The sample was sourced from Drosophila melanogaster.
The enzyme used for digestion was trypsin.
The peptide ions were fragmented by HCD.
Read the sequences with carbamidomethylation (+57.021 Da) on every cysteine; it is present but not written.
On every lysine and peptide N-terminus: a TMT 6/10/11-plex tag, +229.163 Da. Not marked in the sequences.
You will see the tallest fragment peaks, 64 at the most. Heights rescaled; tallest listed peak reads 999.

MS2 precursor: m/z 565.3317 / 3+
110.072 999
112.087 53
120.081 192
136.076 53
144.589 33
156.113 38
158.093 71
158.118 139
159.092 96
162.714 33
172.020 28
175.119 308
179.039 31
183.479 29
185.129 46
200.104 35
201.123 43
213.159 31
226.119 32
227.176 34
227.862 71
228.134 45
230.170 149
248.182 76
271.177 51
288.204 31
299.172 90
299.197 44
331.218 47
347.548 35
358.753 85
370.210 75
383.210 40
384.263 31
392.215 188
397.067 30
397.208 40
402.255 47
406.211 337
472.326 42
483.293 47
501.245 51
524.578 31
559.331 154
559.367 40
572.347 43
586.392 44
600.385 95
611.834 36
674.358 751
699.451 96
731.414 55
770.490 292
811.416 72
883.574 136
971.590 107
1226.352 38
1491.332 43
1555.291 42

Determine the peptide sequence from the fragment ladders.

Precursor neutral mass is 1692.973 Da (m/z 565.3317, charge state 3+).

In the y series, reading runs from the C-terminus and begins at water plus a proton (19.018):
y1 175.119: +156.101 = R
y2 288.204: +113.085 = L/I
y4 472.326: +184.122 = a gap that could be A + L/I
y5 600.385: +128.059 = Q
y6 699.451: +99.066 = V
y7 770.490: +71.039 = A
y8 883.574: +113.084 = L/I
What remains between the final y ion and the whole peptide (MH+)? 810.41 = an open gap

b ladder, starting at 1.007 for a proton, read from the N-terminus:
b1 331.218: +330.211 = T with the terminal +229.16
b3 559.331: +228.113 = a gap that could be D + L/I, or E + V, or M + P
b4 674.358: +115.027 = D
b5 811.416: +137.058 = H

Partial sequence: T[228.113 Da]DHLAVQ[184.122 Da]LR. Mass does not tell L from I, so L stands for either.

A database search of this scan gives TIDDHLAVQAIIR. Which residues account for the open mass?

ID weighs 228.111, for the gap of 228.113.
AI weighs 184.121, for the gap of 184.122.
Calculated mass 1692.973 Da; observed 1692.973 Da.

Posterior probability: 99%
Ions assigned: 110.072 [imm(H)], 674.358 [b4], 406.211 [b5(2+)], 175.119 [y1], 770.490 [y7], 559.331 [b3], 230.170 [cleaved tag], 883.574 [y8], 699.451 [y6], 600.385 [y5], 299.172 [int. AVQ], 370.210 [int. AVQA], 811.416 [b5], 158.093 [y1-NH3], 112.087 [imm(R-NH3)], 271.177 [y2-NH3], 331.218 [b1], 185.129 [int. LA], 228.134 [int. VQ], 472.326 [y4], 397.208 [b5-H2O(2+)], 611.834 [b9(2+)], 200.104 [int. QA], 227.176 [int. II], 384.263 [y3-NH3], 288.204 [y2]